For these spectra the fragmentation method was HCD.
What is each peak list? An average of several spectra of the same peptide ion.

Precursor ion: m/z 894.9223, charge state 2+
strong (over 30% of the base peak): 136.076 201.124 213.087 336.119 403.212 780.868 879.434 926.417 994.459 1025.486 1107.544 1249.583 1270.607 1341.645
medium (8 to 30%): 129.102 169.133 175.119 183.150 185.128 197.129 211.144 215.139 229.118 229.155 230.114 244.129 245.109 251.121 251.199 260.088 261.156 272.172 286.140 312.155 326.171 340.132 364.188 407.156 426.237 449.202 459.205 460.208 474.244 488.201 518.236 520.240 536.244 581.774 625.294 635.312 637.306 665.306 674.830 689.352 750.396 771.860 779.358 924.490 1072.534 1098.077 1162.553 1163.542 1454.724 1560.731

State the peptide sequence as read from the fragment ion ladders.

Precursor m/z 894.9223, charge 2+, neutral mass 1787.830 Da.

From a start of water plus a proton (19.018), the y ions read from the C-terminal end:
y1 175.119: +156.101 = R
y2 272.172: +97.053 = P
y3 403.212: +131.040 = M
y4 518.236: +115.024 = D
y5 665.306: +147.070 = F
y6 779.358: +114.052 = N
y7 926.417: +147.059 = F
y8 1025.486: +99.069 = V
y9 1162.553: +137.067 = H
y10 1249.583: +87.030 = S
y 1560.731: +311.148 = a gap, not read here
Step from the last y ion to MH+: 228.11 = perhaps D + L/I, or E + V, or M + P (order unknown)

For the b series, read from the N-terminus and start from a proton (1.007):
b2 229.118: +228.111 = perhaps D + L/I, or E + V, or M + P (order unknown)
b3 326.171: +97.053 = P

From b 326.171, y 1249.583 and the neutral mass: 214.09 = perhaps D + V (order unknown)

Sequence with mass gaps: {228.111}P{214.09}SHVFNFDMPR.

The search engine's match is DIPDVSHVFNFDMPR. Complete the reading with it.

228.111 = DI (calculated 228.111)
214.09 = DV (calculated 214.095)
Total: 1787.830 Da calculated, 1787.830 Da from the precursor.

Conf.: 0.99
Ion assignments:
y1: 175.119
a2: 201.124
b2: 229.118
y2: 272.172
int. PDV: 312.155
b3: 326.171
y3: 403.212
y4: 518.236
int. PDVSH: 536.244
y9^2: 581.774
y10^2: 625.294
int. PDVSHV: 635.312
y5: 665.306
y11^2: 674.830
y13-18^2: 771.860
y6: 779.358
y13^2: 780.868
y7: 926.417
y8: 1025.486
y9: 1162.553
y9 13C: 1163.542
y10: 1249.583
y13: 1560.731